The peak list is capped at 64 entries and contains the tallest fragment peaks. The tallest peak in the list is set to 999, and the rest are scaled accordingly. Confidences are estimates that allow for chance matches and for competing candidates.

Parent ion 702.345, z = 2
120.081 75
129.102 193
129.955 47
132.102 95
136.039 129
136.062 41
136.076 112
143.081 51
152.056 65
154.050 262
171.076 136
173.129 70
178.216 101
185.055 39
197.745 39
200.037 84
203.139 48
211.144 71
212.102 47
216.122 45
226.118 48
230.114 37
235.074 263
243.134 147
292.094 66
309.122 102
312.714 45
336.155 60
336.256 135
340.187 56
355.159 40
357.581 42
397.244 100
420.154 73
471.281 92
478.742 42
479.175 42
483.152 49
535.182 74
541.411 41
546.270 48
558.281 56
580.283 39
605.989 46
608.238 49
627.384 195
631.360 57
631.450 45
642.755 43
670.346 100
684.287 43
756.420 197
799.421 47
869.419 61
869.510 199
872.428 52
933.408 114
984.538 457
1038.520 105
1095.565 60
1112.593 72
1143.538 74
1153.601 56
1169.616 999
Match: SM[Oxidation]GQDLERPLEL (99%)
Backbone bonds with an ion: 9 of 11 | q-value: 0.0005 | Source protein: Desmoglein-1 (DSG1, Q02413) | Protein positions: 132-143 | Order not fixed by the main ion series: S1-M2, P9-L10
Fragment ions:
132.102	y1
171.076	b2-CH4SO
211.144	internal-PL
235.074	b2
243.134	y2-H2O
292.094	b3
340.187	internal-PLE
420.154	b4
471.281	y4
535.182	b5
627.384	y5
670.346	precursor-CH4SO 2+
756.420	y6
869.510	y7
933.408	b8
984.538	y8
1095.565	y9-NH3
1112.593	y9
1143.538	b10
1169.616	y10

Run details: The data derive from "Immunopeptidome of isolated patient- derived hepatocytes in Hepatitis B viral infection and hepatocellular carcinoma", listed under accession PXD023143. The sample analysed here came from Homo sapiens. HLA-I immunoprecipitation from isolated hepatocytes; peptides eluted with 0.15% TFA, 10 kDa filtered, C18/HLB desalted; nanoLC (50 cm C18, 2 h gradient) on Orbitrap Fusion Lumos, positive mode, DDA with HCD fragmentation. The peptides went into the measurement without being digested by a protease. These are HCD spectra acquired on Orbitrap Fusion Lumos.